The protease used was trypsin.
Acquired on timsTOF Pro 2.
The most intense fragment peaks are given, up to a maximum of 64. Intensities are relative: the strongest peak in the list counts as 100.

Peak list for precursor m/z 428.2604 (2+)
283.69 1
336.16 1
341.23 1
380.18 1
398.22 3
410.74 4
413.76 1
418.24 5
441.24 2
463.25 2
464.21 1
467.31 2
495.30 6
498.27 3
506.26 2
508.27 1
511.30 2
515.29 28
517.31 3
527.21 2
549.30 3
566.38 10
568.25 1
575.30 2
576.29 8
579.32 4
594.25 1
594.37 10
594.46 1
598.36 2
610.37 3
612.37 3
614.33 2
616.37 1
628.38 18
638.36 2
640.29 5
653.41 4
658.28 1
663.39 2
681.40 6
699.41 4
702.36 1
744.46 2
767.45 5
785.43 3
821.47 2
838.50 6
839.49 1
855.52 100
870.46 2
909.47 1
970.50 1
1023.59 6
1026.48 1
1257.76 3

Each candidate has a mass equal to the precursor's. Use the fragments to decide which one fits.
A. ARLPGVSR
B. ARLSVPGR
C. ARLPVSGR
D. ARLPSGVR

Selected: A, ARLPGVSR. b and y ions that find a matching peak: 7 for A, 4 for B, 5 for C and 5 for D.

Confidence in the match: secure
Explained peaks: b3 = 341.23 | y4 = 418.24 | a5 = 467.31 | b5 = 495.30 | y5-NH3 = 498.27 | y5 = 515.29 | a6 = 566.38 | b6 = 594.37 | y6-H2O = 610.37 | y6 = 628.38 | a7 = 653.41 | b7 = 681.40 | y7-NH3 = 767.45 | precursor = 855.52